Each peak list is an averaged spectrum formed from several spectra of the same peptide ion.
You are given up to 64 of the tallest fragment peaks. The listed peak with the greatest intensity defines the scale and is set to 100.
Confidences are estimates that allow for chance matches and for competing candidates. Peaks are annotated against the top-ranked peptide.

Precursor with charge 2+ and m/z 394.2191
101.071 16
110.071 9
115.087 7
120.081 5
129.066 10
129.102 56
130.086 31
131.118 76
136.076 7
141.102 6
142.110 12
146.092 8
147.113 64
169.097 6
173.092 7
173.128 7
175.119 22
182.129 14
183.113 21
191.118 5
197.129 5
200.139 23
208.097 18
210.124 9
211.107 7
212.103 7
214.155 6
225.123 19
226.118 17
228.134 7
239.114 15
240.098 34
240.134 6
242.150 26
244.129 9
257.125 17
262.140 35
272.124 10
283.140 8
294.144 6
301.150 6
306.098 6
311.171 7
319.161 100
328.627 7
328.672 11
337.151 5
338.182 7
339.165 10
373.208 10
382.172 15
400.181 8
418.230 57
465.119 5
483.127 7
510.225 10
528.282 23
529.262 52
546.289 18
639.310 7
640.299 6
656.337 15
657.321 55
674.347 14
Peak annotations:
101.07: imm Q
129.10: y1-18
130.09: y1-17
147.11: y1
200.14: internal-QV-28
214.16: a2
225.12: b2-17
228.13: internal-QV
242.15: b2
244.13: y2-18
257.13: internal-QQ
262.14: y2
272.12: internal-VGD
301.15: y3-18
319.16: y3
328.67: y6-18^2
400.18: internal-QVGD
418.23: y4
528.28: y5-18
529.26: y5-17
546.29: y5
656.34: y6-18
657.32: y6-17
674.35: y6
Possible peptides:
1. LQQVGDK - 99%
Mods: none; Chemical formula: C33H58N10O12; Order taken from the database: none

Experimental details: Sample species: Escherichia coli. Fragmentation type: HCD.